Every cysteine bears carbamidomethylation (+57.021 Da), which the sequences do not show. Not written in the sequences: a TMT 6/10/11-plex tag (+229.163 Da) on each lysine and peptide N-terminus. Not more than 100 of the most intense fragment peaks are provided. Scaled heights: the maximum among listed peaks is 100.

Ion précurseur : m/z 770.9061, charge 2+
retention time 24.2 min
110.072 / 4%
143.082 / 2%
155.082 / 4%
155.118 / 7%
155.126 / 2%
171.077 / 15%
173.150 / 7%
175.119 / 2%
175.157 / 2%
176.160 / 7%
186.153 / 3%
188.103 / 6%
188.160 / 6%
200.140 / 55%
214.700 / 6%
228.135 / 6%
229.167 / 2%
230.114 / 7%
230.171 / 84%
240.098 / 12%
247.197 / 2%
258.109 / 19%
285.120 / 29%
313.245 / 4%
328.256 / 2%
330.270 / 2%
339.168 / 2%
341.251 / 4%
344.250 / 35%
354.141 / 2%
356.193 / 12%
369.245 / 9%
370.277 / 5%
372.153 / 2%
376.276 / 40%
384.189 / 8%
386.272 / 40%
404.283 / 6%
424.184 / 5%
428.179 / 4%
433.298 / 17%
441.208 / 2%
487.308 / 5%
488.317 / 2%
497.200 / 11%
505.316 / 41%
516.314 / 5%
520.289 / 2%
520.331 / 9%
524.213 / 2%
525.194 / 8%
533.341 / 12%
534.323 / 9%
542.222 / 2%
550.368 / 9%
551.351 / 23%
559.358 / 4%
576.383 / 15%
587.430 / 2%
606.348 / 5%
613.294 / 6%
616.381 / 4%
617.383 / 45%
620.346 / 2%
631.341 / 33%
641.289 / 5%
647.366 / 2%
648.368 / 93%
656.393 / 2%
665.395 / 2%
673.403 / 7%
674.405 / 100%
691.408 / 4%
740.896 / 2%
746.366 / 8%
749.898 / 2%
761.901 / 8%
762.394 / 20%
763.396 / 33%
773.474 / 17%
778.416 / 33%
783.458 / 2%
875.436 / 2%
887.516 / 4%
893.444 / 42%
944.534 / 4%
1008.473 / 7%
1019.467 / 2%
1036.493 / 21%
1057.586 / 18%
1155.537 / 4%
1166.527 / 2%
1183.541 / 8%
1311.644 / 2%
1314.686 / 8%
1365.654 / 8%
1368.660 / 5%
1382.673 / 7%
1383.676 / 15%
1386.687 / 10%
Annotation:
mz,ion
376.276,y1 +K
505.316,y2 +E
620.346,y3 +D
778.416,y5 +GT
893.444,y6 +D
1008.473,y7 +N[Deamidated]
1155.537,y8 +F
386.272,b1 +R
533.341,b2 +F
648.368,b3 +N[Deamidated]
763.396,b4 +D
1036.493,b7 +GTD
487.308,y2-H2O
875.436,y6-H2O
516.314,b2-NH3
631.341,b3-NH3
746.366,b4-NH3
1019.467,b7-NH3
761.901,p-H2O++
762.394,p-NH3++
230.171,whole tag
Call: RFN[Deamidated]DGTDEK
Confidence: almost certain, 99%
PTMs: deamidation on N3 | Theoretical neutral mass: 1539.7935 Da | Matched intensity: 43% | Cleavages seen: 7 of 8 | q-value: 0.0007 | Protein match: ATP synthase F(1) complex subunit alpha, mitochondrial (Atp5f1a, Q03265) | Protein positions: 231-239 | Organism: Mus musculus

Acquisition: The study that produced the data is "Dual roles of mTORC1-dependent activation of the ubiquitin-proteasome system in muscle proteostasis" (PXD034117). Origin (species): Mus musculus. Sample conditions: material: skeletal muscle. Proteins were proteolysed with trypsin. The spectra were recorded on Q Exactive HF.